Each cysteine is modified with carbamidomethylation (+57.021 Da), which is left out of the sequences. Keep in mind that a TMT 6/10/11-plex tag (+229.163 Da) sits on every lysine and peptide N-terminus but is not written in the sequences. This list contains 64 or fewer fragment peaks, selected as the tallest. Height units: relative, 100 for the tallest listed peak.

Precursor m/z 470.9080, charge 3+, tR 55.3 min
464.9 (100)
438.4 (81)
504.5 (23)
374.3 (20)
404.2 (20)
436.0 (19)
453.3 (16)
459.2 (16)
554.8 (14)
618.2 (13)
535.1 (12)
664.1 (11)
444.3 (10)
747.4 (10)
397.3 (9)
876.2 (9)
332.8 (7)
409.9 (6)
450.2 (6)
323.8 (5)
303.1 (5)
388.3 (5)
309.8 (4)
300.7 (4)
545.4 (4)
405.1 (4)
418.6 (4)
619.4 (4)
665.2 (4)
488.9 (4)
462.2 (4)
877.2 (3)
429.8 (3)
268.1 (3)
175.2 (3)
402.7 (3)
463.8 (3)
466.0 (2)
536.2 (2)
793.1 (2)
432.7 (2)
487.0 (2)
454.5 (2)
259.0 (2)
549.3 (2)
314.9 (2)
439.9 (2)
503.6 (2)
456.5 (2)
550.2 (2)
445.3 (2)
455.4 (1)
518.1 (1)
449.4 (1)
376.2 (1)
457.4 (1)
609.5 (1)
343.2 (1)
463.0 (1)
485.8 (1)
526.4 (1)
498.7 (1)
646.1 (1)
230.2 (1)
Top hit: TSSLEEMTQR
Confidence in the match: confident
Chemical formula: C54[13C]4H100N15[15N]O22S; Calculated monoisotopic mass: 1409.7023 Da; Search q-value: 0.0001; Protein: Microtubule-actin cross-linking factor 1, isoforms 1/2/3/4 (Macf1, Q9QXZ0); Measured neutral mass: 1409.702 Da
Ion assignments: 175.2: y1, 268.1: y4++, 332.8: y5++, 374.3: b5++, 397.3: y6++, 404.2: y3, 405.1: y3 13C, 438.4: b6++, 464.9: parent-H2O+++, 504.5: b7++, 535.1: y4, 536.2: y4 13C, 554.8: b8++, 618.2: b4, 619.4: b4 13C, 664.1: y5, 665.2: y5 13C, 747.4: b5, 793.1: y6, 876.2: b6, 877.2: b6 13C

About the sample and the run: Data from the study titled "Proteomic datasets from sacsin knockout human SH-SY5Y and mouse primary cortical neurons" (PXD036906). Organism(s): Mus musculus. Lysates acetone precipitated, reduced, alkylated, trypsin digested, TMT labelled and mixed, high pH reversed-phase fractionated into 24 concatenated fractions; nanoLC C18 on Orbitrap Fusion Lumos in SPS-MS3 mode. Proteins were subjected to digestion with trypsin. The data were collected using CID fragmentation. Expect fragment mass errors of up to 0.5 m/z.